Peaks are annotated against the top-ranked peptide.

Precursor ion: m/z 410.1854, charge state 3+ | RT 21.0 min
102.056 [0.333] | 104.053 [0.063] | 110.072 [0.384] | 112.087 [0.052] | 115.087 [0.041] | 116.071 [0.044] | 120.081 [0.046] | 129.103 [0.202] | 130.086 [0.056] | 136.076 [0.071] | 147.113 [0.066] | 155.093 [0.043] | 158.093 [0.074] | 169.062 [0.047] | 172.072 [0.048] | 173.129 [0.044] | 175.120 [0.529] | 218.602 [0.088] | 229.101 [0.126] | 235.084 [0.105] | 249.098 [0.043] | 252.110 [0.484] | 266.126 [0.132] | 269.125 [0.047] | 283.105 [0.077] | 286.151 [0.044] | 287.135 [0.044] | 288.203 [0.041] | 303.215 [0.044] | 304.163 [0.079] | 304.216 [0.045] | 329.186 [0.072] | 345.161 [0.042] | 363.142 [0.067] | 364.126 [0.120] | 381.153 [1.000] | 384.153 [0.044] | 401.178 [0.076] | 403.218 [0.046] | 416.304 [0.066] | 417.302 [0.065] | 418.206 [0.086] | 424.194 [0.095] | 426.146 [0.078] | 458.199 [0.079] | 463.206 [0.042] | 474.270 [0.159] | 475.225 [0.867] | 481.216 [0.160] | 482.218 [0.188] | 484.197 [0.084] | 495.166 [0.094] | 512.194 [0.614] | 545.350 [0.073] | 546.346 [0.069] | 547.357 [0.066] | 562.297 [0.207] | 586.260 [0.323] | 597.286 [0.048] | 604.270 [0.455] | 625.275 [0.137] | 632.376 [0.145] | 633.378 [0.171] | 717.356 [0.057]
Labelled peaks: 175.120 -> y1 +R, 304.163 -> y2 +E, 418.206 -> y3 +N, 475.225 -> y4 +G, 604.270 -> y5 +E, 717.356 -> y6 +L, 252.110 -> b2 +NH, 381.153 -> b3 +E, 512.194 -> b4 +M, 625.275 -> b5 +L, 158.093 -> y1-NH3, 286.151 -> y2-H2O, 287.135 -> y2-NH3, 401.178 -> y3-NH3, 458.199 -> y4-NH3, 586.260 -> y5-H2O, 235.084 -> b2-NH3, 363.142 -> b3-H2O, 364.126 -> b3-NH3, 495.166 -> b4-NH3, 484.197 -> a4, 597.286 -> a5, 172.072 -> int(GN), 102.056 -> imm(E), 104.053 -> imm(M), 110.072 -> imm(H), 112.087 -> imm(R-NH3)
Call: NHEMLEGNER
How sure: very high, 99%
Mods: none | Formula: C48H77N17O19S | Intensity explained: 67% | Bond coverage: 8 of 9 | Neutral mass: 1227.534 Da | Order not fixed by the main ion series: N1-H2

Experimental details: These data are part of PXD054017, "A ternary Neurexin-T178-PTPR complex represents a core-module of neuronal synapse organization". Species in the dataset: Mus musculus and Rattus norvegicus. Protease used: trypsin. These are HCD spectra.